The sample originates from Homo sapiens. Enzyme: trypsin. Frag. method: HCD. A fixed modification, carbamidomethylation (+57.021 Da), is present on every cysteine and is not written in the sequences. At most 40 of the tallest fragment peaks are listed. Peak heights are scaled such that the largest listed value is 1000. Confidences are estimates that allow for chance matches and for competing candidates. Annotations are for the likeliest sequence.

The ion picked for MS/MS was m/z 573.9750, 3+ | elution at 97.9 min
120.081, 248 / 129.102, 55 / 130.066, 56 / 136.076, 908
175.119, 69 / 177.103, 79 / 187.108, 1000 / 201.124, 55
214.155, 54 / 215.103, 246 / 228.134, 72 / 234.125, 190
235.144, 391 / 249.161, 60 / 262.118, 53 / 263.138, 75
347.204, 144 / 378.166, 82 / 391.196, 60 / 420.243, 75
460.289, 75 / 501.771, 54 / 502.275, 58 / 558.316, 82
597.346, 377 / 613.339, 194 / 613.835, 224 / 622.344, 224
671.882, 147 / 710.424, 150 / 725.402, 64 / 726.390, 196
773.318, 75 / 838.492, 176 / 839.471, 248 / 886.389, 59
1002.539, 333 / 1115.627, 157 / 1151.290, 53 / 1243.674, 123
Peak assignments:
* 187.108 = a(2)
* 136.076 = imm Y
* 235.144 = internal-VY-CO
* 597.346 = y(5)
* 1002.539 = y(8)
* 839.471 = y(7)
* 215.103 = b(2)
* 622.344 = y(10)++
* 613.835 = y(10)-NH3++
* 726.390 = y(6)
* 613.339 = y(10)-H2O++
* 1115.627 = y(9)
* 671.882 = y(11)++
* 347.204 = y(3)
* 1243.674 = y(10)
* 378.166 = b(3)
* 558.316 = y(9)++
* 263.138 = internal-VY
* 460.289 = y(4)
* 420.243 = y(7)++
* 228.134 = internal-VQ
* 175.119 = y(1)
* 391.196 = internal-YVQ
* 502.275 = y(8)++ M+1
* 501.771 = y(8)++
Best match: DVYVQLYLQ[Deamidated]HLTAR - 0.99
Chemical formula: C79H122N20O23 | Mass error: +2.3 ppm | Share of listed intensity explained: 80% | From protein: Lamina-associated polypeptide 2, isoform alpha (TMPO, P42166) | Position in protein: 35-48 | Neutral mass: 1718.903 Da | Order taken from the database: D1-V2, T12-A13